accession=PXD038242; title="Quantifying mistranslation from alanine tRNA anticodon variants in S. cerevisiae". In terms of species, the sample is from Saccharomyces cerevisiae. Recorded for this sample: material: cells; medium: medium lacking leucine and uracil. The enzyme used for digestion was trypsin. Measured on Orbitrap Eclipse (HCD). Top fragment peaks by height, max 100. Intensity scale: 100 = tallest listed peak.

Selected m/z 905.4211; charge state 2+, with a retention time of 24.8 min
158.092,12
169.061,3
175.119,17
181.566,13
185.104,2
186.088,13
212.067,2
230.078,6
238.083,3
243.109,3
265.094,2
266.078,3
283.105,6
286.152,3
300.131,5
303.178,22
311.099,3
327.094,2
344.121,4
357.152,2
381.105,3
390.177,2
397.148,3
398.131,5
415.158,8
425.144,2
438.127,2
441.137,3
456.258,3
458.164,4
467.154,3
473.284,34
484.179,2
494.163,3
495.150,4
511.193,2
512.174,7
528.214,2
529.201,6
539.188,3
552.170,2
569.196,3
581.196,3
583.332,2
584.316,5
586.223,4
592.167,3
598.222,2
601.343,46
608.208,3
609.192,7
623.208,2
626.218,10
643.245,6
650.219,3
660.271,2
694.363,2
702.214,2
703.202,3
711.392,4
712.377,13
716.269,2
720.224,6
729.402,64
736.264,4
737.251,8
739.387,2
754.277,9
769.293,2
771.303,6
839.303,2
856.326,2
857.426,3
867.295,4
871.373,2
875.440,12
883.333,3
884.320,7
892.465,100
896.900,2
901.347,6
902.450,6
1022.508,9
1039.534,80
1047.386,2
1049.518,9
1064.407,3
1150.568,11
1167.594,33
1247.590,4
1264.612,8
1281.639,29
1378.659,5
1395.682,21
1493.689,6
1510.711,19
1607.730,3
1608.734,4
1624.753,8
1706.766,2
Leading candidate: NANDNNQFYQQK(ac)QR (very strong)
PTMs: acetylation on K12
Formula: C75H112N26O27
Calculated monoisotopic mass: 1808.8190 Da
Mass error: +4.8 ppm
Matched intensity: 80%
Bonds covered: 12 of 13
Measured neutral mass: 1808.828 Da
Residues the ladder does not order: N1-A2
Labelled peaks: y_1 at 175.119; y_2 at 303.178; y_3 at 473.284; y_4 at 601.343; y_5 at 729.402; y_6 at 892.465; y_7 at 1039.534; y_8 at 1167.594; y_9 at 1281.639; y_10 at 1395.682; y_11 at 1510.711; y_12 at 1624.753; b_2 at 186.088; b_3 at 300.131; b_4 at 415.158; b_5 at 529.201; b_6 at 643.245; b_7 at 771.303; y_2-NH3 at 286.152; y_3-NH3 at 456.258; y_4-H2O at 583.332; y_4-NH3 at 584.316; y_5-NH3 at 712.377; y_6-NH3 at 875.440; y_7-NH3 at 1022.508; y_8-NH3 at 1150.568; y_9-NH3 at 1264.612; y_10-NH3 at 1378.659; y_11-NH3 at 1493.689; y_12-NH3 at 1607.730; b_2-NH3 at 169.061; b_3-NH3 at 283.105; b_4-H2O at 397.148; b_4-NH3 at 398.131; b_5-H2O at 511.193; b_5-NH3 at 512.174; b_6-NH3 at 626.218; b_7-NH3 at 754.277; b_8-NH3 at 901.347; b_9-NH3 at 1064.407; a_2 at 158.092; precursor-NH3²⁺ at 896.900; int ND at 230.078; int NQ at 243.109; int NDN at 344.121; int NNQ at 357.152; int NQF at 390.177; int NDNN at 458.164; y_12-NH3 M+1 at 1608.734